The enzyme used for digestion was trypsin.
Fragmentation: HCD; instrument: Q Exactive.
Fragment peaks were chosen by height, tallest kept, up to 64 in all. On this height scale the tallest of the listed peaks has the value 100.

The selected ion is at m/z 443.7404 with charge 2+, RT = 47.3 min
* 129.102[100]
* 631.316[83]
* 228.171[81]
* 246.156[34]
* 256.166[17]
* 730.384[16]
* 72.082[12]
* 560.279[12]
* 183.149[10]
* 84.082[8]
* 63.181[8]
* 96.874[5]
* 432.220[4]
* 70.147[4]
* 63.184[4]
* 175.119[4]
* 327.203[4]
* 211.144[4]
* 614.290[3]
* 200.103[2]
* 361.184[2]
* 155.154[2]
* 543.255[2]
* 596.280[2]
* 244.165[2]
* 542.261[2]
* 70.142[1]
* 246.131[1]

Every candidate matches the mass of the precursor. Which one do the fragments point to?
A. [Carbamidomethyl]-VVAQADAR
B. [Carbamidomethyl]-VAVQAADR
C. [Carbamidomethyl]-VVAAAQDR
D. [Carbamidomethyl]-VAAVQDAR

Answer: A, [Carbamidomethyl]-VVAQADAR. Match counts for b and y ions: 9 for A, 6 for B, 6 for C and 4 for D.

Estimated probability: 85%
Fragment ions: immonium V at 72.082, a1 at 129.102, y1 at 175.119, internal-AQ at 200.103, a2 at 228.171, y2 at 246.156, b2 at 256.166, b3 at 327.203, y3 at 361.184, y4 at 432.220, y5-NH3 at 543.255, y5 at 560.279, y6-NH3 at 614.290, y6 at 631.316, y7 at 730.384